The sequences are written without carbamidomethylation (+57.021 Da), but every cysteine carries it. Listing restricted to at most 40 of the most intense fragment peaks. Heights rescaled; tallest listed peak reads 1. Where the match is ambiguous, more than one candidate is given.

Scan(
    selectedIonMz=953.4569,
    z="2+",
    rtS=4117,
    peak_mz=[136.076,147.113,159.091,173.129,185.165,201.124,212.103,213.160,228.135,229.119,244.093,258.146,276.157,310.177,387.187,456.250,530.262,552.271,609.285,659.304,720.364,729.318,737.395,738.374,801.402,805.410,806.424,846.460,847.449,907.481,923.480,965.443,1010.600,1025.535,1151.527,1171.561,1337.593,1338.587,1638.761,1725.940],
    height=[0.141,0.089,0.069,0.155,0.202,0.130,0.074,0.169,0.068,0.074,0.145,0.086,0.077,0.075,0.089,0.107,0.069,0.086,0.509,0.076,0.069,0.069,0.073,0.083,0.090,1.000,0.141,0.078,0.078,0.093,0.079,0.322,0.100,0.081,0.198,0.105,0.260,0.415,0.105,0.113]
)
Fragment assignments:
147.113,y1
276.157,y2
552.271,y4
609.285,y5
805.410,y7
965.443,y8
1151.527,y9
1337.593,y11
213.160,b2
456.250,b4
258.146,y2-H2O
387.187,y3-H2O
737.395,b7-H2O
738.374,b7-NH3
923.480,b8-H2O
185.165,a2
201.124,int(VE-CO)
228.135,int(NL)
229.119,int(VE)
244.093,int(EN)
530.262,int(PVGFE)
659.304,int(PVGFEE)
159.091,imm W
1338.587,y11 13C
Candidates:
#1 LVENLGEWCPVGFEEK	secure
Mods: only the fixed ones
Formula: C86H128N20O27S
Intensity explained: 74%
Bonds covered: 10 of 15
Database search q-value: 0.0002
Order taken from the database: L1-V2, E3-N4, G6-E7, P10-V11, F13-E14

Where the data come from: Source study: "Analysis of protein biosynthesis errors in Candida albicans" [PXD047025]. Organism(s): Candida albicans. Conditions of this sample: strain: T0; genotype: wild type; material: cells; medium: YPD; time: exponential phase (OD 1.0-1.5). Proteolysis: trypsin. Measured on Q Exactive.